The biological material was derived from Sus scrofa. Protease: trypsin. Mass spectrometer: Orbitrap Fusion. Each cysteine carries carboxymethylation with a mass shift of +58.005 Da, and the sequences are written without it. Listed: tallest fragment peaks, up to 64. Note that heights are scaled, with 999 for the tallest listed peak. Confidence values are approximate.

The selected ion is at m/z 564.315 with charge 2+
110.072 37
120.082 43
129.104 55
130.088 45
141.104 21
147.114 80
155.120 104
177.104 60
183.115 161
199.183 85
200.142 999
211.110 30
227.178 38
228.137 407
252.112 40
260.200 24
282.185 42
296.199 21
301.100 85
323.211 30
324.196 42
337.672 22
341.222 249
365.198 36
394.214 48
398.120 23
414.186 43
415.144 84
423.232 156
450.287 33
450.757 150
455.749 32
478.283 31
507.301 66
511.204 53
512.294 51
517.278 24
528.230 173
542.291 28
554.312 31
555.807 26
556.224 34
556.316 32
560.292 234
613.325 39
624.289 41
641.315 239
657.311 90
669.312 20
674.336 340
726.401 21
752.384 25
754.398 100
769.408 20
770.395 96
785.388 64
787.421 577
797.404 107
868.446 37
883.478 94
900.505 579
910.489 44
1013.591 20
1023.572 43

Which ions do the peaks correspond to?
147.114 = y1+, 260.200 = y2+, 423.232 = y3+, 560.292 = y4+, 674.336 = y5+, 337.672 = y5++, 787.421 = y6+, 394.214 = y6++, 900.505 = y7+, 450.757 = y7++, 1013.591 = y8+, 507.301 = y8++, 228.137 = b2+, 341.222 = b3+, 868.446 = b7+, 129.104 = y1-H2O+, 130.088 = y1-NH3+, 657.311 = y5-NH3+, 770.395 = y6-NH3+, 883.478 = y7-NH3+, 211.110 = b2-NH3+, 323.211 = b3-H2O+, 324.196 = b3-NH3+, 200.142 = a2+, 555.807 = precursor-NH3++, 199.183 = internal-LL-CO, 227.178 = internal-LL, 252.112 = internal-NH, 301.100 = internal-HM[Dioxidation], 365.198 = internal-LNH, 414.186 = internal-HM[Dioxidation]I, 415.144 = internal-NHM[Dioxidation], 478.283 = internal-LLNH, 528.230 = internal-LNHM[Dioxidation], 110.072 = H immonium

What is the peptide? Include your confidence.
1. NLLLNHM[Dioxidation]IK, probability 0.90

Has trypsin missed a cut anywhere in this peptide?
It has none.

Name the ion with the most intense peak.
The identity of the m/z 200.142 peak is a2+: the first 2 residues (NL), charge 1+, minus CO.